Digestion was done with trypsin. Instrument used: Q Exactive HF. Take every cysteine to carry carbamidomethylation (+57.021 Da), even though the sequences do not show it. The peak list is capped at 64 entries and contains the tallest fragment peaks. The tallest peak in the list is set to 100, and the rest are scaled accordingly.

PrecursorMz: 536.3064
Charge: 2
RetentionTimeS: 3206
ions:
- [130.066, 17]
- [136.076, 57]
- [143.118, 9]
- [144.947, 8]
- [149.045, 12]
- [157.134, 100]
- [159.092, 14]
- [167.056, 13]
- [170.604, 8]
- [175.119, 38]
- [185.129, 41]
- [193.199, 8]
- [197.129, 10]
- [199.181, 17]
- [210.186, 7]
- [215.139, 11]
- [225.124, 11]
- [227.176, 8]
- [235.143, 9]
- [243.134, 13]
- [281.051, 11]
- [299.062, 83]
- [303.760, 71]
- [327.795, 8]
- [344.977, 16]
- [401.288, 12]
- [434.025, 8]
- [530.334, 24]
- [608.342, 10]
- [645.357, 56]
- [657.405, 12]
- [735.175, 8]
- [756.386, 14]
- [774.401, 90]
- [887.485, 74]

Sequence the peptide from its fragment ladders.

The uncharged mass of the precursor at m/z 536.3064 (2+) is 1070.598 Da.

Beginning at water plus a proton (19.018), read the y ions from the C-terminus:
y1 175.119: +156.101 = R
y3 401.288: +226.169 = possibly L/I + L/I
y4 530.334: +129.046 = E
y5 645.357: +115.023 = D
y6 774.401: +129.044 = E
y7 887.485: +113.084 = L/I
From the final y ion to the full peptide (MH+): 184.12 = a gap, perhaps A + L/I

Reading, N- to C-terminus: (184.12 Da)LEDE(226.169 Da)R (unresolved stretches are given as masses). Any L could be I.

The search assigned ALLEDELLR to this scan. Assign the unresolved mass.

- AL: calculated 184.121, observed 184.12
- LL: calculated 226.168, observed 226.169
Calculated mass 1070.597 Da; observed 1070.598 Da.

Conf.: 0.99
Ion assignments: y1 175.119, y3 401.288, y4 530.334, y5 645.357, y6 774.401, y7 887.485, b2 185.129, y6-H2O 756.386, a2 157.134, internal-LL-CO 199.181, internal-LE-CO 215.139, internal-LE-H2O 225.124, internal-LL 227.176, internal-LE 243.134